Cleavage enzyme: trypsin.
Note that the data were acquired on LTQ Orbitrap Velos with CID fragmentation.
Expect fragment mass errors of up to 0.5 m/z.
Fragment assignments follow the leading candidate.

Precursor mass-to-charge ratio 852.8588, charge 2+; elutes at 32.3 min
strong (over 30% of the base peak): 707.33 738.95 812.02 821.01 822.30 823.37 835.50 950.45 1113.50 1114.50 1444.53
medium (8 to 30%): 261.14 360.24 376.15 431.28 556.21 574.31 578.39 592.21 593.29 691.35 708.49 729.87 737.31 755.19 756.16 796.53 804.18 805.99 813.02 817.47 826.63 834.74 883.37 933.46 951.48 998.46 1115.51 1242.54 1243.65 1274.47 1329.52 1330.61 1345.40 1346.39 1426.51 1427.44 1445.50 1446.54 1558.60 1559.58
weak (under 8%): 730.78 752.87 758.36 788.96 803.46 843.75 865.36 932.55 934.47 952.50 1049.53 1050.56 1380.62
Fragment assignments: 261.14: y_2+, 360.24: y_3+, 376.15: b_3+, 431.28: y_4+, 574.31: b_5-H2O+, 578.39: y_5+, 592.21: b_5+, 707.33: y_6+, 708.49: y_6+ 13C, 729.87: y_12-H2O++, 737.31: b_6-H2O+, 738.95: y_12++, 755.19: b_6+, 756.16: b_6+ 13C, 796.53: y_13++, 822.30: y_7+, 823.37: y_7+ 13C, 843.75: precursor-H2O++, 865.36: b_7-H2O+, 883.37: b_7+, 932.55: y_8-H2O+, 933.46: y_8-NH3+, 934.47: y_8-NH3+ 13C, 950.45: y_8+, 951.48: y_8+ 13C, 998.46: b_8+, 1113.50: y_9+, 1114.50: y_9+ 13C, 1242.54: y_10+, 1243.65: y_10+ 13C, 1274.47: b_10+, 1329.52: y_11+, 1330.61: y_11+ 13C, 1345.40: b_11+, 1426.51: b_12-H2O+, 1427.44: b_12-NH3+, 1444.53: b_12+, 1445.50: b_12+ 13C, 1558.60: b_13+, 1559.58: b_13+ 13C
Possible sequences:
1. LDM(+15.99)SEYQDEM(+15.99)AVNK (firm, 99%)
Modified residues: oxidation on M3 and oxidation on M10
Elemental formula: C69H109N17O29S2
Theoretical neutral mass: 1703.7019 Da
Bond coverage: 13 of 13
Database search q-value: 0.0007
Neutral mass: 1703.703 Da
Order taken from the database: none